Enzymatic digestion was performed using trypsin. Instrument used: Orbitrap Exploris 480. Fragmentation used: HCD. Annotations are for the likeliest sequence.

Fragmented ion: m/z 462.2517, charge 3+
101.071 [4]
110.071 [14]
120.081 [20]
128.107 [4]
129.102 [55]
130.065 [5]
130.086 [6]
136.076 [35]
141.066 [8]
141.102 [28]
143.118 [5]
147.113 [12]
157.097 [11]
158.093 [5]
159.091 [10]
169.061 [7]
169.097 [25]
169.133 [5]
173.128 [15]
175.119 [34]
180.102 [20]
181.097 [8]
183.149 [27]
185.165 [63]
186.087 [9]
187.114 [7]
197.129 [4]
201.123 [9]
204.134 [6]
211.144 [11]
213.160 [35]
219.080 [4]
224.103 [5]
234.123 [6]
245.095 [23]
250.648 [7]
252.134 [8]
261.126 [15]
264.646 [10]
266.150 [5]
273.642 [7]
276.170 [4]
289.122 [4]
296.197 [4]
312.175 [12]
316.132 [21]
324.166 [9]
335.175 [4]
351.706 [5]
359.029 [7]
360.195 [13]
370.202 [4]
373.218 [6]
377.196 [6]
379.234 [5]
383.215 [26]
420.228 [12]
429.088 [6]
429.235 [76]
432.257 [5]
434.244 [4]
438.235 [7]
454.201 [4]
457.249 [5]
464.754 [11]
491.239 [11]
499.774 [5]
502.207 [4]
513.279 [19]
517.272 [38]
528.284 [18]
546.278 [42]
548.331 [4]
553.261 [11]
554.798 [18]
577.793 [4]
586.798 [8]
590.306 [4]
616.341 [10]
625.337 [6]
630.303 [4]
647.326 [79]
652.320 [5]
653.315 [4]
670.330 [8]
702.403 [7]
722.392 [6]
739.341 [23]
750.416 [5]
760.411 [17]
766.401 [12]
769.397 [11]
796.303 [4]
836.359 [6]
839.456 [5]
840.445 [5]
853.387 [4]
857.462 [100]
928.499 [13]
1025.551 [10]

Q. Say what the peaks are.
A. 110.071 imm. H, 136.076 imm. Y, 141.102 int. PA-CO, 158.093 y(1)-NH3, 169.097 int. PA, 175.119 y(1), 183.149 int. PI-CO, 185.165 a(2), 211.144 int. PI, 213.160 b(2), 245.095 int. M(+15.99)P, 261.126 int. LM(+15.99), 266.150 int. PAP, 273.642 y(4) 2+, 296.197 b(3)-CH4SO, 312.175 y(2), 316.132 int. M(+15.99)PA, 324.166 y(5) 2+, 360.195 b(3), 379.234 int. PAPI, 383.215 y(3), 420.228 y(7)-H2O 2+, 429.235 y(7) 2+, 457.249 b(4), 464.754 y(8) 2+, 513.279 y(9) 2+, 528.284 b(5), 546.278 y(4), 554.798 y(10)-CH4SO 2+, 577.793 y(10)-H2O 2+, 586.798 y(10) 2+, 625.337 b(6), 630.303 y(5)-NH3, 647.326 y(5), 760.411 y(6), 857.462 y(7), 928.499 y(8), 1025.551 y(9)

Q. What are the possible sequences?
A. VLM(+15.99)PAPITYAHR
How sure: 0.99
Lower-ranked matches: none

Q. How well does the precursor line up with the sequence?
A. We calculate m/z 462.2517, so the error is 0.0 ppm.

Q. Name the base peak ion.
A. The ion y(7) gives the peak at m/z 857.462; it corresponds to the last 7 residues (PITYAHR), charge 1+.

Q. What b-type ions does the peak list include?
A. b2, b3, b4, b5 and b6.

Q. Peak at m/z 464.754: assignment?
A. Assignment for m/z 464.754: y(8) 2+, i.e. the last 8 residues (APITYAHR), charge 2+.